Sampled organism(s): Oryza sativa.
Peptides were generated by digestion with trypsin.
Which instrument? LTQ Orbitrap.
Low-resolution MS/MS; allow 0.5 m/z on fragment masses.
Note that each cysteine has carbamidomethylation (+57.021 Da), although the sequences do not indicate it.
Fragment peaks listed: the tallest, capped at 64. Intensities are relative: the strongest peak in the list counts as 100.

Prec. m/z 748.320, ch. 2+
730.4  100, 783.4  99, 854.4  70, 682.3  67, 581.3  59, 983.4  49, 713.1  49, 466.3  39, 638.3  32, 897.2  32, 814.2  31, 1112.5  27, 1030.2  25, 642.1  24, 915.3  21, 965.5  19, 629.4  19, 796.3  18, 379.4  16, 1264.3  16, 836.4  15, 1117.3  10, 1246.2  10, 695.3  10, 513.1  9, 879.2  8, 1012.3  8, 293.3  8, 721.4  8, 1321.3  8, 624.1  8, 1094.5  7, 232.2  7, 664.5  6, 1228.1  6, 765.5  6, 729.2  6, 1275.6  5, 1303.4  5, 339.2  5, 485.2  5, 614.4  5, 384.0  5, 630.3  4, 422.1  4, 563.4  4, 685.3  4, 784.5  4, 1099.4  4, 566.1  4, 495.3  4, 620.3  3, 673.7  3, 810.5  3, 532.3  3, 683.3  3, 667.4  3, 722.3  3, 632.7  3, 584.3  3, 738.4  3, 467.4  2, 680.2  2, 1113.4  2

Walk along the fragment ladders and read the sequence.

Precursor (2+) at m/z 748.320: neutral mass 1494.625 Da.

y series, read from the C-terminus, beginning at water plus a proton (19.018):
y2 232.2: +213.2 = a mass that would fit G + R, or N + V
y3 379.4: +147.2 = F
y4 466.3: +86.9 = S
y5 581.3: +115.0 = D
y6 682.3: +101.0 = T
y7 783.4: +101.1 = T
y8 854.4: +71.0 = A
y9 983.4: +129.0 = E
y10 1112.5: +129.1 = E
y11 1275.6: +163.1 = Y
From the last y ion to the intact peptide (MH+): 220.0 = a mass that would fit G + Y

Series: b; read from: N-terminus; start: a proton (1.007):
b(n) 384.0: +383.0 = residues left unassigned
b(n) 513.1: +129.1 = E
b(n) 642.1: +129.0 = E
b(n) 713.1: +71.0 = A
b(n) 814.2: +101.1 = T
b(n) 915.3: +101.1 = T
b(n) 1030.2: +114.9 = D
b(n) 1117.3: +87.1 = S
b(n) 1264.3: +147.0 = F
b(n) 1321.3: +57.0 = G
From the final b ion to the whole peptide (MH+ minus water): 156.3 = R

What the steps support is <gap 220.0>YEEATTDSFGR; they leave the rest open.

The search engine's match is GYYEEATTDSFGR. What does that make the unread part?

Gap 220.0 -> GY (220.085)
Peptide mass: 1494.626 Da (calculated).

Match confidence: high
Peak annotations: 232.2 = y2 | 379.4 = y3 | 466.3 = y4 | 581.3 = y5 | 682.3 = y6 | 783.4 = y7 | 854.4 = y8 | 983.4 = y9 | 1112.5 = y10 | 1275.6 = y11 | 638.3 = y11++ | 384.0 = b3 | 513.1 = b4 | 642.1 = b5 | 713.1 = b6 | 814.2 = b7 | 915.3 = b8 | 1030.2 = b9 | 1117.3 = b10 | 1264.3 = b11 | 1321.3 = b12 | 836.4 = y8-H2O | 965.5 = y9-H2O | 1094.5 = y10-H2O | 629.4 = y11-H2O++ | 624.1 = b5-H2O | 695.3 = b6-H2O | 796.3 = b7-H2O | 897.2 = b8-H2O | 1012.3 = b9-H2O | 1099.4 = b10-H2O | 1246.2 = b11-H2O | 1303.4 = b12-H2O | 485.2 = a4 | 614.4 = a5 | 467.4 = y4 isotope | 683.3 = y6 isotope | 784.5 = y7 isotope | 1113.4 = y10 isotope